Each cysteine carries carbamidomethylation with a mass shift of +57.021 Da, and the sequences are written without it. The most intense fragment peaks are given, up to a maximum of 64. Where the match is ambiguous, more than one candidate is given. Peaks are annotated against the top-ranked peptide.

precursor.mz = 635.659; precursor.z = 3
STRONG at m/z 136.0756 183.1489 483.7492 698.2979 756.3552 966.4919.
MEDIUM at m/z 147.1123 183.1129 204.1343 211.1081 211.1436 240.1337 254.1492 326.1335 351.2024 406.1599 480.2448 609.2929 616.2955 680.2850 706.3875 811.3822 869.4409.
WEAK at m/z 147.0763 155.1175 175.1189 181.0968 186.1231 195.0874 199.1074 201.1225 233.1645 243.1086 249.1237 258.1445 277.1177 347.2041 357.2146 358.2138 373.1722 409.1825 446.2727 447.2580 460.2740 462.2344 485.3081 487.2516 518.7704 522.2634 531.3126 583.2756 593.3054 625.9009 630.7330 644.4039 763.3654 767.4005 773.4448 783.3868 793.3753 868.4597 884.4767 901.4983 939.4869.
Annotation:
147.11  y1 +K
204.13  y2 +G
351.20  y3 +F
480.24  y4 +E
609.29  y5 +E
756.36  y6 +F
869.44  y7 +L
966.49  y8 +P
483.75  y8++
211.11  b2 +N[Ammonia-loss]L
326.13  b3 +D
583.28  b5 +EK
698.30  b6 +D
811.38  b7 +L
518.77  b9++ +KP
186.12  y2-H2O
462.23  y4-H2O
680.29  b6-H2O
793.38  b7-H2O
183.11  a2
783.39  a7
183.15  internal-PL-CO
211.14  internal-PL
240.13  internal-EK-H2O
249.12  internal-FE-CO
258.14  internal-EK
277.12  internal-FE
357.21  internal-KDL
358.21  internal-PLF
373.17  internal-DEK
406.16  internal-FEE
485.31  internal-KDLK
487.25  internal-PLFE
616.30  internal-PLFEE
763.37  internal-PLFEEF
Possible peptides:
#1 N[Ammonia-loss]LDEKDLKPLFEEFGK - favoured, 75%
Observed mass: 1903.955 Da

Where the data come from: Source species: Homo sapiens. Sample details: method: Orbitrap Fusion Lumos, label-free. Protease used: trypsin. Dissociation method: HCD.